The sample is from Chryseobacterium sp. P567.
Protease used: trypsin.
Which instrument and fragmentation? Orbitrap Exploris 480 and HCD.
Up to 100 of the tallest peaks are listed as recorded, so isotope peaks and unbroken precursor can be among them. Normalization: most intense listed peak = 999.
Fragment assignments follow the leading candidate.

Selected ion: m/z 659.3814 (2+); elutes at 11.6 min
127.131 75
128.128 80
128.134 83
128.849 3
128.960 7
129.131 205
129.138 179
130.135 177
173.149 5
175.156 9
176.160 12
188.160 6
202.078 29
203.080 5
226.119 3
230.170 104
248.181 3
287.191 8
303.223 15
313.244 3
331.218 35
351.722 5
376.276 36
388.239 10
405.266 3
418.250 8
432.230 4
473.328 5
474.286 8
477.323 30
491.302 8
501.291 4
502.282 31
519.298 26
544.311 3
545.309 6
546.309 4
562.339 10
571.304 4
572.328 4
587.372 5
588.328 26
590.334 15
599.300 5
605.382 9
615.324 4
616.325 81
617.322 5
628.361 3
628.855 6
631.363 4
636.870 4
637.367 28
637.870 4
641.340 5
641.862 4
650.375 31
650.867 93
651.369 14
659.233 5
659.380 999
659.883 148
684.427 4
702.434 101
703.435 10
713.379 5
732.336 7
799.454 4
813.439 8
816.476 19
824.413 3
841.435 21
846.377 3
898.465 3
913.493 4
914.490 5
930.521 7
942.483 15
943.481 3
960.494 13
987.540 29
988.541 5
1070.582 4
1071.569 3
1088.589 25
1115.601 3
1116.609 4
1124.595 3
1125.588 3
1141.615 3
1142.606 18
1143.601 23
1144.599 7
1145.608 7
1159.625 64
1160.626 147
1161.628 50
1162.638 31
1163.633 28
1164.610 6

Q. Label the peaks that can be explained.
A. y(1)+ = 376.276, y(2)+ = 477.323, y(3)+ = 605.382, y(4)+ = 702.434, y(4)++ = 351.722, y(5)+ = 816.476, y(6)+ = 930.521, y(7)+ = 987.540, b(1)+ = 331.218, b(2)+ = 388.239, b(3)+ = 502.282, b(4)+ = 616.325, b(5)+ = 713.379, b(6)+ = 841.435, b(7)+ = 942.483, y(3)-H2O+ = 587.372, y(4)-H2O+ = 684.427, y(5)-NH3+ = 799.454, y(6)-NH3+ = 913.493, b(4)-NH3+ = 599.300, b(6)-NH3+ = 824.413, a(1)+ = 303.223, a(3)+ = 474.286, a(4)+ = 588.328, a(6)+ = 813.439, a(7)+ = 914.490, precursor-H2O++ = 650.375, precursor-NH3++ = 650.867, precursor++ = 659.380, int(PQ) = 226.119, whole tag = 230.170, tag reporter = 127.131, tag reporter = 128.128, tag reporter = 128.134, tag reporter = 129.131, tag reporter = 129.138, tag reporter = 130.135, precursor-NH3++ isotope = 651.369, precursor++ isotope = 659.883, y(4)+ isotope = 703.435, b(7)+ isotope = 943.481, y(7)+ isotope = 988.541

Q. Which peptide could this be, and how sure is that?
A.
1) [TMT6plex]-TGNNPQTK[TMT6plex], confident, 99%